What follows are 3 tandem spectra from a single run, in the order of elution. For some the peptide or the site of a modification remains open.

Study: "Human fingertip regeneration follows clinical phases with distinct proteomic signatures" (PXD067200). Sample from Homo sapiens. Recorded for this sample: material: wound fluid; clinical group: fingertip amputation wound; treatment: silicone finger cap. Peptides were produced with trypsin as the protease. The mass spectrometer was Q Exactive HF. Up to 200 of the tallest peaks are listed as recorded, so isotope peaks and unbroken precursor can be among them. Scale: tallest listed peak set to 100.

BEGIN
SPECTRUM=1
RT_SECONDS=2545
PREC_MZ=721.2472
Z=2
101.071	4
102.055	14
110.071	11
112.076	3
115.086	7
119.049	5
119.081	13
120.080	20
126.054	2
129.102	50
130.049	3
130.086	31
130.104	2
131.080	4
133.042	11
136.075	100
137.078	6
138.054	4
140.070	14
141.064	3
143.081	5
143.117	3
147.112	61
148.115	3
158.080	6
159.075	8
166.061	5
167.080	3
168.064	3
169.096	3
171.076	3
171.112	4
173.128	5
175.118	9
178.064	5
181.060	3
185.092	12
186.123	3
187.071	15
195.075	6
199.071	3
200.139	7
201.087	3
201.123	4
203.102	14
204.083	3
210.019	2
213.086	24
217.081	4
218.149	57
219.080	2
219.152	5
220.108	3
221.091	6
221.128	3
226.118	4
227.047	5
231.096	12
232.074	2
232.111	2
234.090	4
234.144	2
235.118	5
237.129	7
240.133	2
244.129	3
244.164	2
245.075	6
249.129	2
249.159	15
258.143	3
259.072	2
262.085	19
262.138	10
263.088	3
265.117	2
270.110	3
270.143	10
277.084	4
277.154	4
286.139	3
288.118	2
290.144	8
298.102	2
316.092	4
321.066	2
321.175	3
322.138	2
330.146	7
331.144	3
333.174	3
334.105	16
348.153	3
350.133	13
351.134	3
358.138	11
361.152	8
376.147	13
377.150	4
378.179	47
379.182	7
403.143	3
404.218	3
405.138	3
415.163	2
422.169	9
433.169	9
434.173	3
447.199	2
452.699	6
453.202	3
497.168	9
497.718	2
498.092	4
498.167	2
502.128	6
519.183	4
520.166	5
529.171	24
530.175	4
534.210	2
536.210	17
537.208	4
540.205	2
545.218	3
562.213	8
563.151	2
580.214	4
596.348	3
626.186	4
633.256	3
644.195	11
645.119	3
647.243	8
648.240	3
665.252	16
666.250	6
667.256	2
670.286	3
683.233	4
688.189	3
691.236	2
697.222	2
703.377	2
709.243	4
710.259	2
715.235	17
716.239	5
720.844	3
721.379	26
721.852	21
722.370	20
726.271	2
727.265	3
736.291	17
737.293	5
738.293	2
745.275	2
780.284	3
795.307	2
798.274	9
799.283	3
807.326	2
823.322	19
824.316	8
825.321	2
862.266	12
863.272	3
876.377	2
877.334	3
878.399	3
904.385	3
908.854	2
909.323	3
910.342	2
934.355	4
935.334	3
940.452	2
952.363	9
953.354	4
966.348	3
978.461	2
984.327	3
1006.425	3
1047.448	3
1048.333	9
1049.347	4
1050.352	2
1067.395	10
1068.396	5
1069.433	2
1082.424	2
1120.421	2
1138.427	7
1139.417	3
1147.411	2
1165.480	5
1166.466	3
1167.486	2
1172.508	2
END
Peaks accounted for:
- 136.08: imm(Y)
- 147.11: y1
- 218.15: y2
- 129.10: y1-H2O
- 378.18: y3
- 130.09: y1-NH3
- 529.17: y4
- 213.09: b2-H2O
- 715.24: y6
- 334.11: internal-GEM[+15.9949]
- 187.07: internal-GE
- 102.06: a1
- 203.10: a2
- 350.13: internal-YGE
- 376.15: b3-H2O
- 231.10: b2
- 862.27: y7
- 644.20: y5
- 133.04: imm(C(cam))
- 798.27: y7-CH4SO
- 433.17: b4-H2O
- 497.17: internal-YGEM[+15.9949]
- 1048.33: y9
- 562.21: b5-H2O
- 159.08: internal-GE-CO
- 361.15: y3-NH3
- 379.18: y3+i
- 200.14: y2-H2O
- 137.08: imm(Y)+i
- 221.09: internal-YG
- 716.24: y6+i
- 219.15: y2+i
- 201.12: y2-NH3
- 530.18: y4+i
- 377.15: b3-H2O+i
- 316.09: internal-GEM[+15.9949]-H2O
- 277.08: internal-EM[+15.9949]
- 498.09: internal-ADC[+47.9847]C[+57.0215]
- 626.19: y5-H2O
- 709.24: b6-H2O
- 780.28: b7-H2O
- 434.17: b4-H2O+i
- 799.28: y7-CH4SO+i
- 351.13: internal-YGE+i
- 148.12: y1+i
- 863.27: y7+i
- 697.22: y6-H2O
- 322.14: internal-TYG
- 259.07: internal-EM[+15.9949]-H2O
- 232.07: internal-C[+57.0215]A
- 265.12: internal-TY
- 130.10: y1-H2O+i
- 498.17: internal-YGEM[+15.9949]+i
- 219.08: internal-M[+15.9949]A
Hits:
* ETYGEM[+15.9949]ADC[+47.9847]C[+57.0215]AK (prob. 0.90)
Mass error: -3.1 ppm
Share of listed intensity explained: 49%
Bonds covered: 9 of 11
Protein match: Albumin (ALB, P02768)

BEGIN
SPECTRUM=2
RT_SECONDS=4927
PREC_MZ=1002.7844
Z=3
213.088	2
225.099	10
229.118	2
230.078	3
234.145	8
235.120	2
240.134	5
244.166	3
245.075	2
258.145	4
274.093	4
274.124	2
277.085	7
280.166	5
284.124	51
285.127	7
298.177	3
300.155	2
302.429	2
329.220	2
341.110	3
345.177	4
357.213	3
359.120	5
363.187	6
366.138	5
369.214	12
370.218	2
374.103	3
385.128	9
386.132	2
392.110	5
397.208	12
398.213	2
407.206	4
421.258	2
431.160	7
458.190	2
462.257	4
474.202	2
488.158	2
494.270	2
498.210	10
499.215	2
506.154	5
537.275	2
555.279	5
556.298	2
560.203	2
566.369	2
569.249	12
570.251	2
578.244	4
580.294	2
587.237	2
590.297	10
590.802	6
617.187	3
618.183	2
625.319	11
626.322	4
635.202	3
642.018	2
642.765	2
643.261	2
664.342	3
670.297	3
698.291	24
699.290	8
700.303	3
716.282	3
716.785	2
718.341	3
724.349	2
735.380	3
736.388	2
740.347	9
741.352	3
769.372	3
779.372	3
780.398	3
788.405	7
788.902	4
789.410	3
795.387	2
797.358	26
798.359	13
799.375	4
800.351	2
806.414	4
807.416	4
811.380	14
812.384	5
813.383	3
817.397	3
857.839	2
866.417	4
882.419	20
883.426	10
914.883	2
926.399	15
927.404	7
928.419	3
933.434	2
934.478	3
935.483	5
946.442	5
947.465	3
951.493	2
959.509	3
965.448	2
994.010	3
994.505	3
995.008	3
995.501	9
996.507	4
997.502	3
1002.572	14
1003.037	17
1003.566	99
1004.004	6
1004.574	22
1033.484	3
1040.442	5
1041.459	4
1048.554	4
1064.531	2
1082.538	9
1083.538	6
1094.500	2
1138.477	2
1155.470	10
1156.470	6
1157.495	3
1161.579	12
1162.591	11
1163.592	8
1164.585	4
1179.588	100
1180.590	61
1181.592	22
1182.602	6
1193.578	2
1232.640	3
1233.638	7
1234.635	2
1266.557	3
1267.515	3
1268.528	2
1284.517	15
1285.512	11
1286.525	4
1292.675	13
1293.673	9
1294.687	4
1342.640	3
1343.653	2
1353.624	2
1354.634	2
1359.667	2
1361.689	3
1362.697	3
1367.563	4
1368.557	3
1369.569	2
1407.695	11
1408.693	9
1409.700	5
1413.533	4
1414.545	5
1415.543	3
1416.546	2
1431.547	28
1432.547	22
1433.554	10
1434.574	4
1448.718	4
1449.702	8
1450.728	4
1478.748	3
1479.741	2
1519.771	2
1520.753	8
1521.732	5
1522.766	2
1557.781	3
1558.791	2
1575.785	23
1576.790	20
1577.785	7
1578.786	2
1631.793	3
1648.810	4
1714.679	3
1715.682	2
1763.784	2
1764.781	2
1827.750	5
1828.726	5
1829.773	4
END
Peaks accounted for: no ion series assigned
Hits: no reliable match

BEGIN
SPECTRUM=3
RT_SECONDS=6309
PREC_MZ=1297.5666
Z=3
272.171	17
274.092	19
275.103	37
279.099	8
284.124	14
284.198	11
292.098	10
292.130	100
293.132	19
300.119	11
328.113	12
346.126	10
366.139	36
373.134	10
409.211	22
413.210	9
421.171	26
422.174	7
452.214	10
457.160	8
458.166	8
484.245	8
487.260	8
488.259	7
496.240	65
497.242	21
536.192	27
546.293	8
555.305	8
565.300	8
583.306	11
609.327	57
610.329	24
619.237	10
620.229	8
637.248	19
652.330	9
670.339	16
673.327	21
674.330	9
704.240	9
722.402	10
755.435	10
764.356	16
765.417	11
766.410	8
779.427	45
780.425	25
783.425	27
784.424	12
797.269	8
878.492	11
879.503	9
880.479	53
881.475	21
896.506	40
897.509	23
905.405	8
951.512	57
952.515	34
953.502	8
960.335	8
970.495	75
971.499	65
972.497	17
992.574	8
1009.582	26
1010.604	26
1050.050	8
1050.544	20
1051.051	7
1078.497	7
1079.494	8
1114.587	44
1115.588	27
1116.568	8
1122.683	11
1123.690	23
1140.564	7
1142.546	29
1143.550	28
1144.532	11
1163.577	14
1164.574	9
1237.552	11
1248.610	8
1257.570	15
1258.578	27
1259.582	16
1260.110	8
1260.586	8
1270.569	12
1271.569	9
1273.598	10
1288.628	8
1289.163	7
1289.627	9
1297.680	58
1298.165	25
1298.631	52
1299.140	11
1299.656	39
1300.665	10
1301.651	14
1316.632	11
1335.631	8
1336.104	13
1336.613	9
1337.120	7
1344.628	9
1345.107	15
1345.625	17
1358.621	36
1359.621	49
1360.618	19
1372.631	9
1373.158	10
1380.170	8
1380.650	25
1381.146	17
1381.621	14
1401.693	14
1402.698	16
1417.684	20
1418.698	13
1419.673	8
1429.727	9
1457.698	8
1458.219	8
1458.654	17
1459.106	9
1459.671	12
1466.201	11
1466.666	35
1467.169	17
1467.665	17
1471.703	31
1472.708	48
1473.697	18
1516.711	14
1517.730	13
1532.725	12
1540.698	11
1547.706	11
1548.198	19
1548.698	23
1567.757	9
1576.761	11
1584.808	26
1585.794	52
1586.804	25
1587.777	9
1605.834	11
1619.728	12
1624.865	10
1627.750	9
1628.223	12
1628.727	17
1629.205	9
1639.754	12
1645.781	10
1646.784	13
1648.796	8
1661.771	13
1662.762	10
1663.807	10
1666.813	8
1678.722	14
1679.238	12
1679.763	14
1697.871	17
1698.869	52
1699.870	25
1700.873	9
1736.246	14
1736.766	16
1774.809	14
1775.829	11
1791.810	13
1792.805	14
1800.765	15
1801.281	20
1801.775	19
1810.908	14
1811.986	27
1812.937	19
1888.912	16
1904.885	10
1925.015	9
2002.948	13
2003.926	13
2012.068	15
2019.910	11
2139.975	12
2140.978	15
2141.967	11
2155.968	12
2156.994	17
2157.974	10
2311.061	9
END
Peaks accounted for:
- 292.13: b2
- 496.24: y4
- 609.33: y5
- 951.51: y9
- 880.48: y8
- 779.43: y7
- 1114.59: y10
- 275.10: b2-NH3
- 952.52: y9+i
- 1115.59: y10+i
- 536.19: b4
- 421.17: b3
- 780.43: y7+i
- 610.33: y5+i
- 1548.70: y28^2+2i
- 409.21: y3
- 497.24: y4+i
- 881.48: y8+i
- 1417.68: y12
- 293.13: b2+i
- 1548.20: y28^2+i
- 637.25: b5
- 1418.70: y12+i
- 1661.77: y14
- 1336.10: y24-NH3^2
- 328.11: internal-EDT-H2O
- 1532.73: y13
- 2155.97: y18
- 1316.63: y11
- 284.20: internal-GIL
- 1547.71: y28^2
- 346.13: internal-EDT
- 722.40: y6
- 1662.76: y14+i
- 373.13: internal-QED
- 619.24: b5-H2O
- 1336.61: y24-NH3^2+i
- 1344.63: y24^2
- 620.23: b5-NH3
- 797.27: b6
- 960.34: b7
- 1380.17: y25^2
- 1335.63: y24-H2O^2
- 1337.12: y24-NH3^2+2i
- 1078.50: y18^2
- 422.17: b3+i
Hits:
* YQEDTC[+57.0215]YGDAGSAFAVHDLEEDTW[+15.9949]YATGILSFDK (prob. 0.50)
* YQEDTC[+57.0215]YGDAGSAFAVH[+15.9949]DLEEDTWYATGILSFDK (prob. 0.20)